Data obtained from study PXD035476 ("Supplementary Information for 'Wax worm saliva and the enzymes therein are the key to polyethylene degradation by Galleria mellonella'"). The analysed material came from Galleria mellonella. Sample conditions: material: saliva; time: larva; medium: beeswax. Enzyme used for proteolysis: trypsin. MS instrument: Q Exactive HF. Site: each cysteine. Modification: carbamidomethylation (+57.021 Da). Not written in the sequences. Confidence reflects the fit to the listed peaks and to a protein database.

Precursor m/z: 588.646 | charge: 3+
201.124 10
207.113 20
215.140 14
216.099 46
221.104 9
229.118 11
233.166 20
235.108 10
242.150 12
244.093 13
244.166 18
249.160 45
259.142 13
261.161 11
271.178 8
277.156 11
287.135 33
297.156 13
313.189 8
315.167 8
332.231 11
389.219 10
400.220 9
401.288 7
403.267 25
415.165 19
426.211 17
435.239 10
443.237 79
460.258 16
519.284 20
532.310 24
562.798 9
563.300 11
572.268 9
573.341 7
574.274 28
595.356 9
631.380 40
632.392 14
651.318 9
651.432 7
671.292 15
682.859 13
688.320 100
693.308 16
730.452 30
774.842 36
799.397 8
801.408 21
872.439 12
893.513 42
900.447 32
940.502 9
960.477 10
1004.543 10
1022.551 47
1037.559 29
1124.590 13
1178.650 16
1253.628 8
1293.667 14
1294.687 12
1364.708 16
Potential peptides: {"TGGAIADGVEYVVEAGKK": 0.99}
Formula: C77H126N20O27 | Theoretical neutral mass: 1762.9101 Da | Explained intensity: 34% | Bond coverage: 12 of 17 | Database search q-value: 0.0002 | From protein: Apolipoprotein D-like (LOC113510478, A0A6J1W9L8) | Residues: 219-236
What each peak is: 1022.551: y9, 216.099: b3, 893.513: y8, 631.380: y6, 287.135: b4, 730.452: y7, 403.267: y4, 532.310: y5, 1178.650: y11, 1364.708: y13, 1293.667: y12, 259.142: a4, 244.093: ADG internal, 682.859: y13++, 242.150: GAI internal, 332.231: y3, 1004.543: y9-H2O, 400.220: b5, 313.189: GAIA internal
Looks chimeric with: FLQAIDSNAINMPNGR (3+, m/z 587.63): 261.161: b2, 389.219: b3, 443.237: y4, 460.258: b4, 573.341: b5, 574.274: y5, 688.320: y6, 801.408: y7, 872.439: y8, 960.477: b9